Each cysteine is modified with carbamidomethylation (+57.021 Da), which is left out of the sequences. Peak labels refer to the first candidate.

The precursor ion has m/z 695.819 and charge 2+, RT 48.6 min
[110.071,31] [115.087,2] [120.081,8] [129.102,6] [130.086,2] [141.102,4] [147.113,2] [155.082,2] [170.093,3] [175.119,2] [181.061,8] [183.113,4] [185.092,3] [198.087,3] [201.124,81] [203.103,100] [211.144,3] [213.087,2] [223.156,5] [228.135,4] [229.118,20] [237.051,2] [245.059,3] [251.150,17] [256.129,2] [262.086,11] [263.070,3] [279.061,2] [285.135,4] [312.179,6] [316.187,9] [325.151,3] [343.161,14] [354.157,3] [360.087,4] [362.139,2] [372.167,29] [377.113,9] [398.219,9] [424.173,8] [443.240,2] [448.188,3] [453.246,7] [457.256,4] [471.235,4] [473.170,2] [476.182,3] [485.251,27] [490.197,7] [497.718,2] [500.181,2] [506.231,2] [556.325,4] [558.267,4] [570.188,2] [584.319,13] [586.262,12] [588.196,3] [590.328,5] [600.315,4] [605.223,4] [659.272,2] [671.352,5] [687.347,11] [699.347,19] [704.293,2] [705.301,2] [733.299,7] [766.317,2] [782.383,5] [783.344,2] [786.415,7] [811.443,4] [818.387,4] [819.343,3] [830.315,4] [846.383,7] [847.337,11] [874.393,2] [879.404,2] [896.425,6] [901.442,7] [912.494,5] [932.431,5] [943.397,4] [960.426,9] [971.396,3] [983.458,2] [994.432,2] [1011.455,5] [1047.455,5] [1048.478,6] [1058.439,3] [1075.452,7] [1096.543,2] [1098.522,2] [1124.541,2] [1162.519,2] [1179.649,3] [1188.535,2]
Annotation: H immonium = 110.071; F immonium = 120.081; y2-H2O = 185.092; a2 = 201.124; y2 = 203.103; LP internal = 211.144; HL-CO internal = 223.156; LN internal = 228.135; b2 = 229.118; HL internal = 251.150; NM(ox) internal = 262.086; M(ox)D internal = 263.070; FH internal = 285.135; y3 = 316.187; b3-H2O = 325.151; b3 = 343.161; SFH-H2O internal = 354.157; M(ox)DV internal = 362.139; SFH internal = 372.167; NM(ox)D internal = 377.113; FHL internal = 398.219; y4 = 453.246; VSFH internal = 471.235; b4-NH3 = 473.170; NM(ox)DV internal = 476.182; SFHL internal = 485.251; b4 = 490.197; b10-NH3²⁺ = 586.262; b5-NH3 = 588.196; y5 = 600.315; b5 = 605.223; y6 = 687.347; b6 = 704.293; y7 = 786.415; b8-CH4SO = 874.393; y8 = 901.442; b9-CH4SO = 1011.455; a9 = 1047.455; y9 = 1048.478; b9 = 1075.452; y10-CH4SO = 1098.522; b10-CH4SO = 1124.541; y10 = 1162.519; b10 = 1188.535
Best candidate: DLNM(ox)DVSFHLPS (high)
Mods: oxidation on M4
Explained intensity: 68%
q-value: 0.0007
Protein's organism: Mus musculus
Measured neutral mass: 1389.623 Da

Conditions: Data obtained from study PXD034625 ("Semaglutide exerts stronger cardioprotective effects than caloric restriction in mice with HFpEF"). The origin of the sample is Mus musculus. Sample conditions: material: blood plasma. The proteins had been digested by trypsin. The spectra were recorded with HCD fragmentation.